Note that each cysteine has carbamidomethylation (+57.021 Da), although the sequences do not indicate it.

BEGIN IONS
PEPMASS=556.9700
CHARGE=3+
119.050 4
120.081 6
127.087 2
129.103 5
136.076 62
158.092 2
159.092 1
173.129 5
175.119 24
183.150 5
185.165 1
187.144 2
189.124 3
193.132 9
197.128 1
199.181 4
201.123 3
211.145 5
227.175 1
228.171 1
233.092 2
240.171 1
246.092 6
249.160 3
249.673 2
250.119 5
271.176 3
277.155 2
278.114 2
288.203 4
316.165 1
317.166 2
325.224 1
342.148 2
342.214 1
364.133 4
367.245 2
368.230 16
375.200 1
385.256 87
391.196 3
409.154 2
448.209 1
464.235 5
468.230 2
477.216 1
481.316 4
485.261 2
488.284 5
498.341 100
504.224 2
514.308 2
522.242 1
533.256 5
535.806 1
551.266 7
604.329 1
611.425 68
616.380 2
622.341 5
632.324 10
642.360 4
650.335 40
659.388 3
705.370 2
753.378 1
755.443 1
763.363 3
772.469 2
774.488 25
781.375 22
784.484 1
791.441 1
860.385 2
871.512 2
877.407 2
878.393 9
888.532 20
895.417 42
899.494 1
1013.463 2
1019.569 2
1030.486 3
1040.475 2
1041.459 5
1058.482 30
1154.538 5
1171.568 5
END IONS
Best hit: KGMFSVMNYLLPLR [0.99]
Modifications: none | Formula: C77H125N19O18S2 | Monoisotopic mass: 1667.8891 Da | Precursor mass error: -0.6 ppm | Explained intensity: 90% | Cleavages seen: 11 of 13 | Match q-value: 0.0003 | Precursor neutral mass: 1667.888 Da
What each peak is:
498.341,y4
385.256,y3
611.425,y5
136.076,imm. Y
895.417,b8
650.335,b6
1058.482,b9
774.488,y6
175.119,y1
781.375,b7
888.532,y7
368.230,y3-NH3
632.324,b6-H2O
878.393,b8-NH3
193.132,y3++
551.266,b5
120.081,imm. F
246.092,internal MN
464.235,b4
250.119,internal NY-CO
1171.568,b10
1041.459,b9-NH3
622.341,a6
183.150,internal LP-CO
1154.538,b10-NH3
211.145,internal LP
533.256,b5-H2O
288.203,y2
199.181,internal LL-CO
481.316,y4-NH3
249.160,internal YL-CO
763.363,b7-H2O
1030.486,a9
271.176,y2-NH3
391.196,internal NYL
367.245,y3-H2O
1019.569,y8
871.512,y7-NH3
317.166,b3
877.407,b8-H2O
249.673,y4++
277.155,internal YL
278.114,internal NY
409.154,internal MNY
158.092,y1-NH3
1040.475,b9-H2O
227.175,internal LL
448.209,b8++
522.242,internal MNYL
753.378,a7

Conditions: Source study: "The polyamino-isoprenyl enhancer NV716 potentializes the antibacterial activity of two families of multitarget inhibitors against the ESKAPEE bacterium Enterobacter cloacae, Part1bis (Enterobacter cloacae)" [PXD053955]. Organism of origin: Enterobacter cloacae. Proteins were proteolysed with trypsin. Acquisition instrument: Q Exactive Plus. Peaks come from MaxQuant's processed lists, in which most multiply charged fragments are given as 1+.